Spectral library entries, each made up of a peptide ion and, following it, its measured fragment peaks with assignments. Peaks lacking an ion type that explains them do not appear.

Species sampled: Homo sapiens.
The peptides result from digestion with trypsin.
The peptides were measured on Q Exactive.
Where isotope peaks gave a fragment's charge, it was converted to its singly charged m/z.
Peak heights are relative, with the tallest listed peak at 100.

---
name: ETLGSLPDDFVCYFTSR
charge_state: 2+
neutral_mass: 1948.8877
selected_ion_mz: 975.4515
mz: [213.085, 215.137, 231.095, 240.132, 258.142, 326.168, 328.110, 344.178, 363.195, 383.189, 470.219, 475.176, 488.229, 510.263, 573.318, 583.303, 601.312, 673.325, 776.332, 875.399, 1022.465, 1137.491, 1252.514, 1331.557, 1349.569, 1462.651, 1549.686, 1606.703, 1719.786]
height: [3.9, 1.1, 1.9, 2.9, 2.5, 4.5, 2.3, 1.0, 1.4, 2.2, 6.2, 1.5, 2.1, 2.0, 1.2, 3.9, 1.2, 1.9, 5.6, 4.1, 8.0, 8.0, 3.5, 2.7, 100.0, 10.5, 5.5, 7.8, 1.2]
label: ["b2-18", "int. TL", "b2", "int. LGS-18", "int. LGS", "b3-18", "int. PDD", "b3", "y3", "b4-18", "b5-18", "int. PDDF", "b5", "y4", "a6", "b6-18", "b6", "y5", "y6", "y7", "y8", "y9", "y10", "y11-18", "y11", "y12", "y13", "y14", "y15"]
Confidence: 0.99

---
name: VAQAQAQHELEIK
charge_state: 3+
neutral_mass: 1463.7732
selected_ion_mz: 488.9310
mz: [143.117, 147.112, 171.112, 200.102, 243.133, 260.196, 389.237, 484.262, 502.319, 539.286, 539.778, 639.331, 768.417, 967.511, 1166.614, 1365.701]
height: [89.6, 64.7, 31.5, 100.0, 12.0, 86.1, 15.5, 20.8, 24.1, 13.8, 21.1, 84.5, 57.3, 73.3, 85.1, 76.9]
label: ["a2", "y1", "b2", "int. AQ", "int. EL", "y2", "y3", "y8(2+)", "y4", "y9-18(2+)", "y9-17(2+)", "y11-17(2+)", "y6", "y8", "y10", "y12"]
Confidence: 0.99

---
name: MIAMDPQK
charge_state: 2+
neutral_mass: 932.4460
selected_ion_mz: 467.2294
mz: [198.125, 217.136, 226.118, 245.132, 258.143, 275.171, 316.169, 372.224, 487.249, 618.294, 689.325, 802.408]
height: [2.8, 100.0, 18.6, 8.8, 4.2, 3.5, 3.9, 86.3, 9.8, 5.6, 86.4, 16.5]
label: ["int. PQ-28", "a2", "int. PQ", "b2", "y2-17", "y2", "b3", "y3", "y4", "y5", "y6", "y7"]
Confidence: 0.99

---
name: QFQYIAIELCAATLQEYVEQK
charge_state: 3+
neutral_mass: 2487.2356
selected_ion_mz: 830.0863
mz: [147.112, 185.127, 187.143, 215.138, 217.099, 229.117, 242.148, 243.133, 248.137, 257.158, 258.104, 258.143, 259.106, 275.169, 276.132, 293.108, 314.169, 346.139, 371.189, 386.202, 387.164, 404.207, 421.168, 459.222, 503.278, 550.223, 567.248, 596.294, 662.329, 663.312, 666.336, 680.334, 733.354, 734.355, 751.368, 795.381, 846.442, 847.430, 864.457, 905.431, 906.419, 923.440, 975.482, 993.494, 1036.525, 1106.581, 1120.553, 1137.572, 1191.591, 1208.603, 1209.589, 1279.638, 1365.642, 1382.641]
height: [7.5, 6.2, 6.7, 13.9, 5.0, 5.2, 5.9, 16.9, 15.5, 7.4, 6.2, 18.6, 7.0, 15.2, 16.9, 5.3, 5.4, 7.0, 6.1, 37.7, 51.3, 38.3, 6.1, 9.7, 28.5, 20.1, 14.7, 20.5, 13.6, 25.2, 36.2, 29.9, 8.1, 31.8, 52.8, 56.2, 14.2, 5.0, 45.1, 7.2, 39.3, 81.0, 24.9, 100.0, 56.1, 34.7, 5.3, 66.1, 15.0, 48.5, 39.7, 26.5, 5.3, 17.4]
label: ["y1", "int. IA", "int. TL-28", "int. TL", "int. LC", "int. VE", "int. LQ", "y4-18(2+)", "a2", "y2-18", "int. QE", "y2-17", "b2-17", "y2", "b2", "int. EY", "int. AIE", "int. ELC", "int. LQE", "y3-18", "b3-17", "y3", "int. QEY", "int. IELC", "y4", "b4-17", "b4", "y10-17(2+)", "b5-18", "b5-17", "y5", "b5", "b6-18", "b6-17", "b6", "y6", "b7-18", "b7-17", "b7", "y7-18", "y7-17", "y7", "b8-18", "b8", "y8", "b9", "y9-17", "y9", "b10-18", "y10", "b10", "y11", "y12-17", "y12"]
Confidence: 0.99

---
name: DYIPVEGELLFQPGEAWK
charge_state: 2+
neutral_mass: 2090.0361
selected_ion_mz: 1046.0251
mz: [147.112, 159.091, 169.133, 197.128, 251.102, 279.096, 284.122, 326.170, 333.191, 404.226, 512.231, 533.276, 590.300, 625.319, 687.345, 798.379, 815.402, 906.964, 962.456, 1075.547, 1188.627, 1374.703, 1503.733, 1699.864]
height: [2.4, 2.6, 14.5, 8.3, 20.5, 25.1, 3.4, 17.1, 3.3, 3.7, 6.9, 2.2, 3.9, 12.5, 68.1, 21.5, 4.3, 2.8, 16.7, 18.0, 8.6, 13.3, 15.0, 100.0]
label: ["y1", "imm W", "int. PV-28", "int. PV", "a2", "b2", "int. PGE", "int. PVE", "y2", "y3", "int. PVEGE", "y4", "y5", "int. PVEGEL", "y6", "y7-17", "y7", "y16(2+)", "y8", "y9", "y10", "y12", "y13", "y15"]
Confidence: 0.99

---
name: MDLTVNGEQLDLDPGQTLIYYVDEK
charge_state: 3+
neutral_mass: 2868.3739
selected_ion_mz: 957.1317
mz: [147.112, 201.122, 215.137, 229.116, 247.073, 258.143, 276.153, 283.138, 326.166, 357.173, 360.156, 384.184, 391.180, 429.172, 443.193, 461.202, 490.247, 497.270, 542.260, 610.353, 627.321, 653.310, 656.319, 657.283, 674.315, 816.371, 860.385, 929.455, 988.436, 1042.535, 1101.524, 1143.583, 1216.555, 1328.657, 1408.701, 1425.714, 1444.666, 1540.754]
height: [5.5, 14.1, 6.1, 6.9, 16.1, 17.4, 18.3, 36.5, 7.0, 6.8, 5.8, 12.1, 28.2, 5.6, 19.0, 13.1, 24.0, 6.1, 22.0, 6.7, 6.5, 49.3, 5.5, 13.7, 6.7, 88.0, 4.8, 78.1, 5.4, 32.7, 5.8, 58.1, 12.3, 34.6, 28.5, 100.0, 19.8, 11.6]
label: ["y1", "int. TV", "int. LT", "int. DL", "b2", "y2-18", "y2", "int. PGQ", "int. LDP", "int. QLD", "b3", "int. PGQT", "y3", "int. NGEQ", "b4-18", "b4", "y4", "int. PGQTL", "b5-18", "int. PGQTLI", "y10-18(2+)", "y5", "y11-17(2+)", "b6-17", "b6", "y6", "b8", "y7", "b9", "y8", "b10", "y9", "b11", "y11", "y12-17", "y12", "b13", "y13"]
Confidence: 0.99